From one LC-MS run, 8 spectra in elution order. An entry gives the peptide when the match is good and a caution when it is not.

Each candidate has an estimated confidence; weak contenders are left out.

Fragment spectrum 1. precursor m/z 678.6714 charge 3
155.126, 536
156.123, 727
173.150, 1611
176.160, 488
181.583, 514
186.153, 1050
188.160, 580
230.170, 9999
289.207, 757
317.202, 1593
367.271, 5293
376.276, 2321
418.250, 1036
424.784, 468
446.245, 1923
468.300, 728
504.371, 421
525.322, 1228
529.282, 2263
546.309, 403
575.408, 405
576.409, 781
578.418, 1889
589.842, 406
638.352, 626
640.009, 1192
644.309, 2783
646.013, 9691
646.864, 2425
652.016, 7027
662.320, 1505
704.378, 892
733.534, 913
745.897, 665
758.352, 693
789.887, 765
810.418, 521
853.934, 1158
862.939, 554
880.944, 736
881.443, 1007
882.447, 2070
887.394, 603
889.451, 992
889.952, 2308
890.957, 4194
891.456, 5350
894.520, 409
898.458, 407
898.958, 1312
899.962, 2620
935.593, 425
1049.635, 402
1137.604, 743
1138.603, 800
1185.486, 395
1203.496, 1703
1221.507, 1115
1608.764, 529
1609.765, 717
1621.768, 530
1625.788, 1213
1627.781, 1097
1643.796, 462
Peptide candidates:
* (tmt)-SET(ph)DNENSDK(tmt)K(tmt) (0.99)
PTMs: a TMT 6/10/11-plex tag on the N-terminus, phosphorylation on T3, a TMT 6/10/11-plex tag on K10 and a TMT 6/10/11-plex tag on K11; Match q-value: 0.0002; Protein: Tetratricopeptide repeat protein, putative (PF3D7_1241900, Q8I510); Position in protein: 188-198; Taxon: Plasmodium falciparum
Labelled peaks:
155.126, 536 none
156.123, 727 none
173.150, 1611 none
176.160, 488 none
181.583, 514 none
186.153, 1050 none
188.160, 580 none
230.170, 9999 tag ion
289.207, 757 a1
317.202, 1593 b1
367.271, 5293 y2(2+)
376.276, 2321 y1
418.250, 1036 a2
424.784, 468 y3(2+)
446.245, 1923 b2
468.300, 728 y4(2+)
504.371, 421 none
525.322, 1228 y5(2+)
529.282, 2263 b3-98
546.309, 403 none
575.408, 405 none
576.409, 781 none
578.418, 1889 none
589.842, 406 y6(2+)
638.352, 626 y7-17(2+)
640.009, 1192 none
644.309, 2783 b4-98
646.013, 9691 precursor-98(3+)
646.864, 2425 y7(2+)
652.016, 7027 none
662.320, 1505 none
704.378, 892 y8(2+)
733.534, 913 y2
745.897, 665 y9-98(2+)
758.352, 693 b5-98
789.887, 765 none
810.418, 521 y10-98(2+)
853.934, 1158 none
862.939, 554 none
880.944, 736 none
881.443, 1007 none
882.447, 2070 none
887.394, 603 b6-98
889.451, 992 none
889.952, 2308 none
890.957, 4194 none
891.456, 5350 none
894.520, 409 none
898.458, 407 none
898.958, 1312 none
899.962, 2620 none
935.593, 425 y4
1049.635, 402 y5
1137.604, 743 none
1138.603, 800 none
1185.486, 395 none
1203.496, 1703 b9-98
1221.507, 1115 none
1608.764, 529 none
1609.765, 717 none
1621.768, 530 none
1625.788, 1213 none
1627.781, 1097 none
1643.796, 462 none

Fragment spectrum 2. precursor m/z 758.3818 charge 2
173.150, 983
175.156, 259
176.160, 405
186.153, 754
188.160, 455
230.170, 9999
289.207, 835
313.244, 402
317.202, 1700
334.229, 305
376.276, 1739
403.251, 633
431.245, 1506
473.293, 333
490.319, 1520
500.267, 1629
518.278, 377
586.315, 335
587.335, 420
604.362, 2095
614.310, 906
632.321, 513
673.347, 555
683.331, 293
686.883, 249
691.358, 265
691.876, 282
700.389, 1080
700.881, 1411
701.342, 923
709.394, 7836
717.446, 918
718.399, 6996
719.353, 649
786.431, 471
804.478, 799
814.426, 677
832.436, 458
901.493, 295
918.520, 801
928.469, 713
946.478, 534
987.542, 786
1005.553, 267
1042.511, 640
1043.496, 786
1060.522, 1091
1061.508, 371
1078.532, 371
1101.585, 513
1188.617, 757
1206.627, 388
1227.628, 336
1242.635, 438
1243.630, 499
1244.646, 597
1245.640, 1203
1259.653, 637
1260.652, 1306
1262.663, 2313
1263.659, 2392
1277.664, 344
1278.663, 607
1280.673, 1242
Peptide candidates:
* (tmt)-SNS(ph)NSLNNK(tmt) (0.90)
* (tmt)-SNSNS(ph)LNNK(tmt) (0.10)
These differ only in where the modification sits.
PTMs: a TMT 6/10/11-plex tag on the N-terminus, phosphorylation on S3 and a TMT 6/10/11-plex tag on K9; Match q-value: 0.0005; Protein: Asparagine-rich antigen (PF3D7_0817300, Q8IB09); Position in protein: 1412-1420; Taxon: Plasmodium falciparum
Labelled peaks for the leading candidate:
173.150, 983 none
175.156, 259 none
176.160, 405 none
186.153, 754 none
188.160, 455 none
230.170, 9999 tag ion
289.207, 835 a1
313.244, 402 none
317.202, 1700 b1
334.229, 305 none
376.276, 1739 y1
403.251, 633 a2
431.245, 1506 b2
473.293, 333 y2-17
490.319, 1520 y2
500.267, 1629 b3-98
518.278, 377 none
586.315, 335 none
587.335, 420 y3-17
604.362, 2095 y3
614.310, 906 b4-98
632.321, 513 none
673.347, 555 none
683.331, 293 none
686.883, 249 none
691.358, 265 none
691.876, 282 none
700.389, 1080 none
700.881, 1411 none
701.342, 923 b5-98
709.394, 7836 precursor-98(2+)
717.446, 918 y4
718.399, 6996 none
719.353, 649 none
786.431, 471 none
804.478, 799 y5
814.426, 677 b6-98
832.436, 458 none
901.493, 295 y6-17
918.520, 801 y6
928.469, 713 b7-98
946.478, 534 none
987.542, 786 y7-98
1005.553, 267 none
1042.511, 640 b8-98
1043.496, 786 none
1060.522, 1091 none
1061.508, 371 none
1078.532, 371 none
1101.585, 513 y8-98
1188.617, 757 none
1206.627, 388 none
1227.628, 336 none
1242.635, 438 none
1243.630, 499 none
1244.646, 597 none
1245.640, 1203 none
1259.653, 637 none
1260.652, 1306 none
1262.663, 2313 none
1263.659, 2392 none
1277.664, 344 none
1278.663, 607 none
1280.673, 1242 none

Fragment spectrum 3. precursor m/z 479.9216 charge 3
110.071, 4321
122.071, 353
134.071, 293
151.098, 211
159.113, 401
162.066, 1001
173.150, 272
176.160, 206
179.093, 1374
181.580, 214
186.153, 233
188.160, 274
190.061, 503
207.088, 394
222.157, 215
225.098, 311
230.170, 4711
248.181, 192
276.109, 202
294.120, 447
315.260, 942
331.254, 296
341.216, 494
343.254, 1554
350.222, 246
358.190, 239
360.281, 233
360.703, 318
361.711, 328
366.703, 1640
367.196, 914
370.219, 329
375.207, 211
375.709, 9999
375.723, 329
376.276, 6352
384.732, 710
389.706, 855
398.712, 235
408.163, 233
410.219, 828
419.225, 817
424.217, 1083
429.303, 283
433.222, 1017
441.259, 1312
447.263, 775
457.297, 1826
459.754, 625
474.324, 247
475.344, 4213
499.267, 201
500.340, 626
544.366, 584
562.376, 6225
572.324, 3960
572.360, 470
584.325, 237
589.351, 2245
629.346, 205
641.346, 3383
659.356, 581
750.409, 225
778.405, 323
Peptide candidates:
* (tmt)-INDS(ph)HSVK(tmt) (0.80)
* (tmt)-INDSHS(ph)VK(tmt) (0.20)
These differ only in where the modification sits.
Protein: Uncharacterized protein (PF3D7_1464500, Q8IKJ2); Position in protein: 2008-2015; Taxon: Plasmodium falciparum
Labelled peaks for the leading candidate:
110.071, 4321 imm. H
122.071, 353 none
134.071, 293 none
151.098, 211 none
159.113, 401 none
162.066, 1001 none
173.150, 272 none
176.160, 206 none
179.093, 1374 none
181.580, 214 none
186.153, 233 none
188.160, 274 none
190.061, 503 none
207.088, 394 int. HS-18
222.157, 215 none
225.098, 311 int. HS
230.170, 4711 tag ion
248.181, 192 none
276.109, 202 none
294.120, 447 none
315.260, 942 a1
331.254, 296 none
341.216, 494 y4-18(2+)
343.254, 1554 b1
350.222, 246 y4(2+)
358.190, 239 none
360.281, 233 none
360.703, 318 none
361.711, 328 none
366.703, 1640 none
367.196, 914 none
370.219, 329 none
375.207, 211 none
375.709, 9999 none
375.723, 329 none
376.276, 6352 y1
384.732, 710 y5-98(2+)
389.706, 855 b5-98(2+)
398.712, 235 none
408.163, 233 none
410.219, 828 none
419.225, 817 none
424.217, 1083 none
429.303, 283 a2
433.222, 1017 b6-98(2+)
441.259, 1312 none
447.263, 775 precursor-98(3+)
457.297, 1826 b2
459.754, 625 none
474.324, 247 none
475.344, 4213 y2
499.267, 201 y7-98(2+)
500.340, 626 none
544.366, 584 y3-18
562.376, 6225 y3
572.324, 3960 b3
572.360, 470 none
584.325, 237 none
589.351, 2245 none
629.346, 205 none
641.346, 3383 b4-98
659.356, 581 none
750.409, 225 none
778.405, 323 b5-98

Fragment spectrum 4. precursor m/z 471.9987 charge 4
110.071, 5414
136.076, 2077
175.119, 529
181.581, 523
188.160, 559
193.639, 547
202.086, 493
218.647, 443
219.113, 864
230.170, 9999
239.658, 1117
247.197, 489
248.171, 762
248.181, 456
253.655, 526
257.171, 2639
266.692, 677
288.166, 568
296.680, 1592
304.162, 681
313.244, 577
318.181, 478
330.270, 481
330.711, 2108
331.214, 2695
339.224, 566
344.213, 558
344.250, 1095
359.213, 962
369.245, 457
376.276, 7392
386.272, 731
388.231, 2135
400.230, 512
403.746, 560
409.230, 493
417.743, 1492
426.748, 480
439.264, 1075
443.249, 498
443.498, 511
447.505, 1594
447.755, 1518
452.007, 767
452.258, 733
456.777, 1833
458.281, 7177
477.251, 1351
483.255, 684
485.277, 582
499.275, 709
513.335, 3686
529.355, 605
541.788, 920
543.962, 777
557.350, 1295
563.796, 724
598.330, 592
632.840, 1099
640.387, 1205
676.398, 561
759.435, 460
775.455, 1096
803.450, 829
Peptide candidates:
* (tmt)-RHS(ph)IEYEERK(tmt) (0.99)
PTMs: a TMT 6/10/11-plex tag on the N-terminus, phosphorylation on S3 and a TMT 6/10/11-plex tag on K10; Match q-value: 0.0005; Protein: YL1 nuclear protein, putative (PF3D7_1464000, Q8IKJ7); Position in protein: 175-184; Taxon: Plasmodium falciparum
Labelled peaks:
110.071, 5414 imm. H
136.076, 2077 imm. Y
175.119, 529 none
181.581, 523 none
188.160, 559 none
193.639, 547 b1(2+)
202.086, 493 none
218.647, 443 none
219.113, 864 none
230.170, 9999 tag ion
239.658, 1117 none
247.197, 489 none
248.171, 762 none
248.181, 456 none
253.655, 526 b2-17(2+)
257.171, 2639 none
266.692, 677 y2(2+)
288.166, 568 none
296.680, 1592 b3-98(2+)
304.162, 681 none
313.244, 577 none
318.181, 478 none
330.270, 481 none
330.711, 2108 none
331.214, 2695 y3(2+)
339.224, 566 none
344.213, 558 none
344.250, 1095 none
359.213, 962 none
369.245, 457 none
376.276, 7392 y1
386.272, 731 b1
388.231, 2135 none
400.230, 512 none
403.746, 560 none
409.230, 493 none
417.743, 1492 b5-98(2+)
426.748, 480 none
439.264, 1075 none
443.249, 498 none
443.498, 511 none
447.505, 1594 precursor-98(4+)
447.755, 1518 precursor-98(4+) isotope
452.007, 767 none
452.258, 733 none
456.777, 1833 none
458.281, 7177 none
477.251, 1351 none
483.255, 684 none
485.277, 582 none
499.275, 709 b6-98(2+)
513.335, 3686 none
529.355, 605 none
541.788, 920 y6(2+)
543.962, 777 none
557.350, 1295 none
563.796, 724 b7-98(2+)
598.330, 592 y7(2+)
632.840, 1099 y8-98(2+)
640.387, 1205 none
676.398, 561 none
759.435, 460 none
775.455, 1096 none
803.450, 829 none

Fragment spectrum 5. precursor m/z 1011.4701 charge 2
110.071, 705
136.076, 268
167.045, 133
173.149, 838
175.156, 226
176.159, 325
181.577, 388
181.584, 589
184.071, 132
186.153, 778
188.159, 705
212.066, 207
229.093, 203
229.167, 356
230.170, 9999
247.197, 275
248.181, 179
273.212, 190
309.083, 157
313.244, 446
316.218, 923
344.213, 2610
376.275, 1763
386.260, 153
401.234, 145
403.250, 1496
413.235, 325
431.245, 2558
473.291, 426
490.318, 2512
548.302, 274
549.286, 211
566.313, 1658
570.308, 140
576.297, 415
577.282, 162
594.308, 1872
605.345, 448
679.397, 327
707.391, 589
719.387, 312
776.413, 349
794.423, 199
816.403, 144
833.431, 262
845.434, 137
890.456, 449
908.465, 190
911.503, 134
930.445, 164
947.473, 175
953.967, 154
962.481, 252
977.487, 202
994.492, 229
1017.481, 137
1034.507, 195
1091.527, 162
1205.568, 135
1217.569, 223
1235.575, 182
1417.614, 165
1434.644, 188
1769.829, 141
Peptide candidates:
* (tmt)-NSYISNS(ph)NNNDNK(tmt) (0.55)
* (tmt)-NSYIS(ph)NSNNNDNK(tmt) (0.45)
These differ only in where the modification sits.
Protein: Uncharacterized protein (PF3D7_1239800, Q8I525); Position in protein: 3487-3499; Taxon: Plasmodium falciparum
Labelled peaks for the leading candidate:
110.071, 705 none
136.076, 268 imm. Y
167.045, 133 none
173.149, 838 none
175.156, 226 none
176.159, 325 none
181.577, 388 none
181.584, 589 none
184.071, 132 none
186.153, 778 none
188.159, 705 none
212.066, 207 none
229.093, 203 int. NN
229.167, 356 none
230.170, 9999 tag ion
247.197, 275 none
248.181, 179 none
273.212, 190 none
309.083, 157 none
313.244, 446 none
316.218, 923 a1
344.213, 2610 b1
376.275, 1763 y1
386.260, 153 none
401.234, 145 none
403.250, 1496 a2
413.235, 325 b2-18
431.245, 2558 b2
473.291, 426 y2-17
490.318, 2512 y2
548.302, 274 none
549.286, 211 none
566.313, 1658 a3
570.308, 140 none
576.297, 415 b3-18
577.282, 162 b3-17
594.308, 1872 b3
605.345, 448 y3
679.397, 327 a4
707.391, 589 b4
719.387, 312 y4
776.413, 349 b5-18
794.423, 199 b5
816.403, 144 y5-17
833.431, 262 y5
845.434, 137 none
890.456, 449 b6-18
908.465, 190 b6
911.503, 134 none
930.445, 164 y6-17
947.473, 175 y6
953.967, 154 none
962.481, 252 precursor-98(2+)
977.487, 202 b7-98
994.492, 229 none
1017.481, 137 none
1034.507, 195 none
1091.527, 162 b8-98
1205.568, 135 b9-98
1217.569, 223 y9-98
1235.575, 182 none
1417.614, 165 none
1434.644, 188 b11-98
1769.829, 141 none

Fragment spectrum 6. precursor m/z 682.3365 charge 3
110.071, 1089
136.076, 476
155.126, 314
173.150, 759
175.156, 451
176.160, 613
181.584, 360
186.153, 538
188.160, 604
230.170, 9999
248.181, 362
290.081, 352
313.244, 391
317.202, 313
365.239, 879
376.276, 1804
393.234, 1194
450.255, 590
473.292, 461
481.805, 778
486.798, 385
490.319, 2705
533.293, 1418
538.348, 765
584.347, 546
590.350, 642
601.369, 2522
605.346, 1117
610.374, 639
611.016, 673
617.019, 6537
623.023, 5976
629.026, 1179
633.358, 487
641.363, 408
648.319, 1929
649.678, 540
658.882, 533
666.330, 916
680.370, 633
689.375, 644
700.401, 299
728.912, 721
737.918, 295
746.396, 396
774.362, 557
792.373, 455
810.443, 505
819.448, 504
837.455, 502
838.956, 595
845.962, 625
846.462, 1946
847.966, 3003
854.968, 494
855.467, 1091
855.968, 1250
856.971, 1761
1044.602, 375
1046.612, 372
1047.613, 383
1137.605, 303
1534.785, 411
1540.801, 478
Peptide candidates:
* (tmt)-YGT(ph)DGS(ph)IK(tmt)DNK(tmt) (0.99)
PTMs: a TMT 6/10/11-plex tag on the N-terminus, phosphorylation on T3, phosphorylation on S6, a TMT 6/10/11-plex tag on K8 and a TMT 6/10/11-plex tag on K11; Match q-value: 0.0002; Protein: Tripartite motif protein, putative (PF3D7_1307900, Q8IEN6); Position in protein: 466-476; Taxon: Plasmodium falciparum
Labelled peaks:
110.071, 1089 none
136.076, 476 imm. Y
155.126, 314 none
173.150, 759 none
175.156, 451 none
176.160, 613 none
181.584, 360 none
186.153, 538 none
188.160, 604 none
230.170, 9999 tag ion
248.181, 362 none
290.081, 352 none
313.244, 391 none
317.202, 313 none
365.239, 879 a1
376.276, 1804 y1
393.234, 1194 b1
450.255, 590 b2
473.292, 461 y2-17
481.805, 778 y4(2+)
486.798, 385 none
490.319, 2705 y2
533.293, 1418 b3-98
538.348, 765 y5(2+)
584.347, 546 none
590.350, 642 none
601.369, 2522 y7-98(2+)
605.346, 1117 y3
610.374, 639 none
611.016, 673 none
617.019, 6537 none
623.023, 5976 none
629.026, 1179 none
633.358, 487 none
641.363, 408 none
648.319, 1929 b4-98
649.678, 540 precursor-98(3+)
658.882, 533 y8-98(2+)
666.330, 916 none
680.370, 633 none
689.375, 644 none
700.401, 299 none
728.912, 721 none
737.918, 295 none
746.396, 396 none
774.362, 557 none
792.373, 455 none
810.443, 505 none
819.448, 504 none
837.455, 502 none
838.956, 595 none
845.962, 625 none
846.462, 1946 none
847.966, 3003 none
854.968, 494 none
855.467, 1091 none
855.968, 1250 none
856.971, 1761 none
1044.602, 375 none
1046.612, 372 none
1047.613, 383 none
1137.605, 303 none
1534.785, 411 none
1540.801, 478 none

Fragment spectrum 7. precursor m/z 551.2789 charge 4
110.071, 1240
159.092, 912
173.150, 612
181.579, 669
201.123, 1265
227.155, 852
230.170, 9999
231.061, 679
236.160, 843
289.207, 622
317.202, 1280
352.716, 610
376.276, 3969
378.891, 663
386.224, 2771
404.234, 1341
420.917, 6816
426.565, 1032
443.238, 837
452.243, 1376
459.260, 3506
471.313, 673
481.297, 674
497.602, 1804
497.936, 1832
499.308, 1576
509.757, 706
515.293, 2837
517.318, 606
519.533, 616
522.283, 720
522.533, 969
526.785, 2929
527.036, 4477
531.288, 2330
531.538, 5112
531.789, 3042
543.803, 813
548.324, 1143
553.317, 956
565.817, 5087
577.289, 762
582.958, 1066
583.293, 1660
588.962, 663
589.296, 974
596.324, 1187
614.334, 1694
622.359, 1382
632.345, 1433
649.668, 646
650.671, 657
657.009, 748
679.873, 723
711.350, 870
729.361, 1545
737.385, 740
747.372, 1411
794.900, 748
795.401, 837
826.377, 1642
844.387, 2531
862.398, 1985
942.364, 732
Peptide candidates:
* (tmt)-SSIDDDLT(ph)WRRGDK(tmt) (0.98)
PTMs: a TMT 6/10/11-plex tag on the N-terminus, phosphorylation on T8 and a TMT 6/10/11-plex tag on K14; Protein: Eukaryotic translation initiation factor 3 subunit A (PF3D7_1212700, Q8I5S6); Position in protein: 1028-1041; Taxon: Plasmodium falciparum
Labelled peaks:
110.071, 1240 none
159.092, 912 imm. W
173.150, 612 none
181.579, 669 none
201.123, 1265 none
227.155, 852 none
230.170, 9999 tag ion
231.061, 679 none
236.160, 843 none
289.207, 622 a1
317.202, 1280 b1
352.716, 610 y4(2+)
376.276, 3969 y1
378.891, 663 none
386.224, 2771 b2-18
404.234, 1341 b2
420.917, 6816 none
426.565, 1032 none
443.238, 837 none
452.243, 1376 none
459.260, 3506 none
471.313, 673 none
481.297, 674 none
497.602, 1804 none
497.936, 1832 none
499.308, 1576 b3-18
509.757, 706 none
515.293, 2837 y6-17(2+)
517.318, 606 b3
519.533, 616 none
522.283, 720 none
522.533, 969 none
526.785, 2929 precursor-98(4+)
527.036, 4477 precursor-98(4+) isotope
531.288, 2330 none
531.538, 5112 none
531.789, 3042 none
543.803, 813 none
548.324, 1143 y3
553.317, 956 none
565.817, 5087 none
577.289, 762 none
582.958, 1066 none
583.293, 1660 none
588.962, 663 none
589.296, 974 none
596.324, 1187 none
614.334, 1694 b4-18
622.359, 1382 none
632.345, 1433 b4
649.668, 646 none
650.671, 657 none
657.009, 748 none
679.873, 723 none
711.350, 870 none
729.361, 1545 b5-18
737.385, 740 none
747.372, 1411 b5
794.900, 748 none
795.401, 837 none
826.377, 1642 none
844.387, 2531 b6-18
862.398, 1985 b6
942.364, 732 none

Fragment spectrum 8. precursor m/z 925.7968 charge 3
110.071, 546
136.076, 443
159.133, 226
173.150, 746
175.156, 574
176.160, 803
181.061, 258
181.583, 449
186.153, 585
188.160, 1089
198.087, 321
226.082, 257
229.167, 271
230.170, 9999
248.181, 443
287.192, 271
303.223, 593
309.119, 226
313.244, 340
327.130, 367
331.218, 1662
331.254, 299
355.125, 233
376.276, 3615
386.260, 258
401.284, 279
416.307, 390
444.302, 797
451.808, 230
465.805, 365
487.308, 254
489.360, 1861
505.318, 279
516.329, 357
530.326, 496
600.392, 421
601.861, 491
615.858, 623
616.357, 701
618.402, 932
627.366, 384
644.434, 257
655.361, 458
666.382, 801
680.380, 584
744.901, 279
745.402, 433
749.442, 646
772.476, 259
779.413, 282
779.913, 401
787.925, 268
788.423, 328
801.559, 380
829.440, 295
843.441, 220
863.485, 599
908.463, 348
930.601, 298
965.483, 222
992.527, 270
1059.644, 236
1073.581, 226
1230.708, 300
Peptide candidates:
* (tmt)-TIK(tmt)EEGNEES(ph)QENMELK(tmt) (0.99)
PTMs: a TMT 6/10/11-plex tag on the N-terminus, a TMT 6/10/11-plex tag on K3, phosphorylation on S10 and a TMT 6/10/11-plex tag on K17; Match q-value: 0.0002; Protein: U4/U6.U5 tri-snRNP-associated protein 2, putative (PF3D7_1317000, Q8I6Z8); Position in protein: 393-409; Taxon: Plasmodium falciparum
Labelled peaks:
110.071, 546 none
136.076, 443 none
159.133, 226 none
173.150, 746 none
175.156, 574 none
176.160, 803 none
181.061, 258 none
181.583, 449 none
186.153, 585 none
188.160, 1089 none
198.087, 321 none
226.082, 257 none
229.167, 271 none
230.170, 9999 tag ion
248.181, 443 none
287.192, 271 none
303.223, 593 a1
309.119, 226 none
313.244, 340 none
327.130, 367 none
331.218, 1662 b1
331.254, 299 none
355.125, 233 none
376.276, 3615 y1
386.260, 258 none
401.284, 279 b3(2+)
416.307, 390 a2
444.302, 797 b2
451.808, 230 none
465.805, 365 b4(2+)
487.308, 254 none
489.360, 1861 y2
505.318, 279 none
516.329, 357 none
530.326, 496 b5(2+)
600.392, 421 y3-18
601.861, 491 none
615.858, 623 b7(2+)
616.357, 701 b7(2+) isotope
618.402, 932 y3
627.366, 384 none
644.434, 257 none
655.361, 458 none
666.382, 801 none
680.380, 584 b8(2+)
744.901, 279 b9(2+)
745.402, 433 b9(2+) isotope
749.442, 646 y4
772.476, 259 none
779.413, 282 b10-98(2+)
779.913, 401 b10-98(2+) isotope
787.925, 268 none
788.423, 328 none
801.559, 380 b3
829.440, 295 none
843.441, 220 b11-98(2+)
863.485, 599 y5
908.463, 348 none
930.601, 298 b4
965.483, 222 none
992.527, 270 y6
1059.644, 236 b5
1073.581, 226 none
1230.708, 300 b7

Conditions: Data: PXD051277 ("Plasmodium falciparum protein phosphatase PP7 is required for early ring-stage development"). Species sampled: Plasmodium falciparum 3D7. Protein cleavage by trypsin. Instrument: Orbitrap Eclipse (fragmentation by HCD).